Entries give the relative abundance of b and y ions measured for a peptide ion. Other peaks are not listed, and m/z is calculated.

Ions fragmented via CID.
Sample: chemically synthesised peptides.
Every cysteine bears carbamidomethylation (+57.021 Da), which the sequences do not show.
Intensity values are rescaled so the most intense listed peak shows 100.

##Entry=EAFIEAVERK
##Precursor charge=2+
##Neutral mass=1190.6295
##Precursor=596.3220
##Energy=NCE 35
201.087 : 8 = b2+
303.214 : 34 = y2+
348.155 : 26 = b3+
366.206 : 3 = y6++
422.748 : 12 = y7++
432.257 : 21 = y3+
461.239 : 9 = b4+
496.282 : 63 = y8++
523.269 : 2 = b9++
531.325 : 48 = y4+
602.362 : 41 = y5+
661.319 : 7 = b6+
731.405 : 100 = y6+
760.388 : 6 = b7+
844.489 : 42 = y7+
889.430 : 11 = b8+
991.557 : 10 = y8+
1045.531 : 16 = b9+

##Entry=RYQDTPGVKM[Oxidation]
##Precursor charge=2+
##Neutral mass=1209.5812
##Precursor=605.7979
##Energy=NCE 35
294.148 : 20 = y2+
320.172 : 1 = b2+
382.186 : 7 = y7++
393.217 : 2 = y3+
409.693 : 2 = b7++
448.230 : 2 = b3+
450.238 : 3 = y4+
459.227 : 3 = b8++
523.275 : 6 = b9++
547.291 : 28 = y5+
563.257 : 91 = b4+
648.339 : 55 = y6+
664.305 : 37 = b5+
763.365 : 1 = y7+
818.379 : 15 = b7+
917.448 : 100 = b8+
1045.542 : 25 = b9+

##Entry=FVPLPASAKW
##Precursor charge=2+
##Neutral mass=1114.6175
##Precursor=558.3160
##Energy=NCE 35
205.097 : 1 = y1+
247.144 : 10 = b2+
330.179 : 2 = y6++
435.248 : 100 = y8++
457.281 : 2 = b4+
659.351 : 11 = y6+
869.488 : 37 = y8+
911.535 : 2 = b9+

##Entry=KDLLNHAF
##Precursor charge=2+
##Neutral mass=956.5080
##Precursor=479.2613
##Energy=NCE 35
166.086 : 8 = y1+
237.123 : 11 = y2+
244.129 : 4 = b2+
357.213 : 3 = b3+
361.203 : 44 = b6++
374.182 : 12 = y3+
396.722 : 100 = b7++
470.297 : 28 = b4+
488.225 : 4 = y4+
584.340 : 4 = b5+
601.309 : 5 = y5+
714.393 : 10 = y6+
721.399 : 22 = b6+
792.436 : 4 = b7+
829.420 : 26 = y7+

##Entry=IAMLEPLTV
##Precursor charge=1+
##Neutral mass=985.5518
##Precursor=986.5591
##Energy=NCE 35
316.169 : 2 = b3+
429.271 : 100 = y4+
558.313 : 39 = y5+
655.348 : 9 = b6+
671.397 : 7 = y6+
768.432 : 47 = b7+
802.438 : 9 = y7+
869.480 : 79 = b8+

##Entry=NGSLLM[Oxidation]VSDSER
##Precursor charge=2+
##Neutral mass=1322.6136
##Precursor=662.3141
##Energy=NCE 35
259.104 : 6 = b3+
304.162 : 4 = y2+
372.188 : 7 = b4+
391.194 : 18 = y3+
420.182 : 2 = y7++
476.724 : 8 = y8++
485.272 : 11 = b5+
506.221 : 35 = y4+
533.266 : 8 = y9++
576.782 : 11 = y10++
593.253 : 97 = y5+
605.293 : 11 = y11++
632.307 : 15 = b6+
692.321 : 66 = y6+
731.376 : 24 = b7+
818.408 : 10 = b8+
839.356 : 100 = y7+
933.435 : 10 = b9+
952.440 : 83 = y8+
1020.467 : 2 = b10+
1065.525 : 31 = y9+
1149.509 : 5 = b11+
1152.557 : 5 = y10+

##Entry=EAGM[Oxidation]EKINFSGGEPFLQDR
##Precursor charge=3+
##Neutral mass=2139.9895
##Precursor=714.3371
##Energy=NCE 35
290.146 : 2 = y2+
331.644 : 4 = b6++
388.186 : 54 = b7++
418.204 : 6 = y3+
452.730 : 2 = y7++
481.241 : 2 = y8++
509.751 : 10 = y9++
518.742 : 3 = b9++
531.289 : 11 = y4+
534.186 : 1 = b5+
553.267 : 12 = y10++
562.258 : 5 = b10++
590.769 : 3 = b11++
619.280 : 4 = b12++
626.801 : 4 = y11++
662.281 : 2 = b6+
678.357 : 9 = y5+
683.801 : 70 = b13++
775.410 : 100 = y6+
804.412 : 2 = y14++
805.861 : 2 = b15++
862.403 : 4 = b16++
868.934 : 2 = y15++
889.408 : 2 = b8+
904.452 : 4 = y7+
926.433 : 4 = b17++
961.474 : 6 = y8+
970.962 : 7 = y17++
1018.495 : 21 = y9+
1036.477 : 3 = b9+
1105.527 : 10 = y10+
1123.509 : 2 = b10+
1366.594 : 9 = b13+

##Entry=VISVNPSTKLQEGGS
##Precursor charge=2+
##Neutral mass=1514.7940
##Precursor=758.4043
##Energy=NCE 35
300.192 : 5 = b3+
349.135 : 9 = y4+
399.260 : 3 = b4+
453.730 : 2 = y9++
477.194 : 6 = y5+
502.256 : 4 = y10++
513.303 : 21 = b5+
520.311 : 1 = b10++
559.278 : 8 = y11++
584.340 : 6 = b11++
590.278 : 7 = y6+
608.812 : 4 = y12++
610.356 : 3 = b6+
648.862 : 19 = b12++
652.328 : 24 = y13++
677.372 : 13 = b13++
697.388 : 13 = b7+
705.883 : 35 = b14++
708.870 : 4 = y14++
718.373 : 8 = y7+
798.436 : 4 = b8+
819.421 : 5 = y8+
906.453 : 6 = y9+
926.531 : 5 = b9+
1003.505 : 100 = y10+
1039.615 : 17 = b10+
1117.548 : 46 = y11+
1167.673 : 35 = b11+
1216.617 : 4 = y12+
1296.716 : 7 = b12+
1303.649 : 10 = y13+

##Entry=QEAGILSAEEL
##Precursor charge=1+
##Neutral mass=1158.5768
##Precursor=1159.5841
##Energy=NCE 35
329.146 : 1 = b3+
499.251 : 6 = b5+
548.256 : 10 = y5+
612.335 : 18 = b6+
661.340 : 28 = y6+
699.367 : 10 = b7+
770.404 : 19 = b8+
774.424 : 4 = y7+
831.446 : 13 = y8+
899.447 : 46 = b9+
902.483 : 20 = y9+
1028.490 : 100 = b10+

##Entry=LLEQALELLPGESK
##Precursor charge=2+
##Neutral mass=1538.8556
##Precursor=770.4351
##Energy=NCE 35
227.175 : 2 = b2+
234.145 : 2 = y2+
356.218 : 2 = b3+
420.209 : 2 = y4+
484.277 : 3 = b4+
517.262 : 100 = y5+
528.800 : 1 = y10++
555.314 : 8 = b5+
592.830 : 1 = y11++
630.346 : 36 = y6+
657.351 : 8 = y12++
668.398 : 11 = b6+
713.893 : 6 = y13++
743.430 : 22 = y7+
797.440 : 14 = b7+
872.472 : 23 = y8+
910.524 : 39 = b8+
985.556 : 23 = y9+
1023.608 : 62 = b9+
1056.594 : 9 = y10+
1120.661 : 1 = b10+
1177.683 : 1 = b11+
1184.652 : 4 = y11+
1306.725 : 5 = b12+
1313.695 : 2 = y12+
1393.757 : 2 = b13+

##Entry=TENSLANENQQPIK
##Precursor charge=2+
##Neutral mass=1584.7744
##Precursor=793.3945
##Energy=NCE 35
231.098 : 2 = b2+
260.197 : 2 = y2+
345.140 : 4 = b3+
357.250 : 46 = y3+
428.730 : 4 = y7++
432.173 : 6 = b4+
485.308 : 16 = y4+
521.270 : 6 = y9++
545.257 : 14 = b5+
577.812 : 6 = y10++
613.367 : 13 = y5+
616.294 : 16 = b6+
621.328 : 15 = y11++
678.349 : 39 = y12++
727.410 : 53 = y6+
730.337 : 27 = b7+
742.871 : 15 = y13++
856.452 : 33 = y7+
859.379 : 15 = b8+
970.495 : 86 = y8+
973.422 : 9 = b9+
1041.532 : 100 = y9+
1101.481 : 18 = b10+
1154.616 : 18 = y10+
1229.539 : 40 = b11+
1241.648 : 14 = y11+
1326.592 : 2 = b12+
1355.691 : 5 = y12+
1439.676 : 17 = b13+

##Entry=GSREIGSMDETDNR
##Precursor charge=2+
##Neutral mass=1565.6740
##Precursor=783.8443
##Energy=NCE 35
289.162 : 60 = y2+
301.162 : 2 = b3+
404.189 : 1 = y3+
430.204 : 5 = b4+
505.237 : 9 = y4+
543.289 : 4 = b5+
600.310 : 2 = b6+
634.279 : 57 = y5+
687.342 : 2 = b7+
711.818 : 4 = y12++
749.306 : 6 = y6+
755.334 : 3 = y13++
818.383 : 4 = b8+
880.346 : 3 = y7+
933.409 : 74 = b9+
967.379 : 5 = y8+
1024.400 : 14 = y9+
1062.452 : 15 = b10+
1137.484 : 6 = y10+
1163.500 : 3 = b11+
1266.527 : 6 = y11+
1278.527 : 100 = b12+
1392.570 : 4 = b13+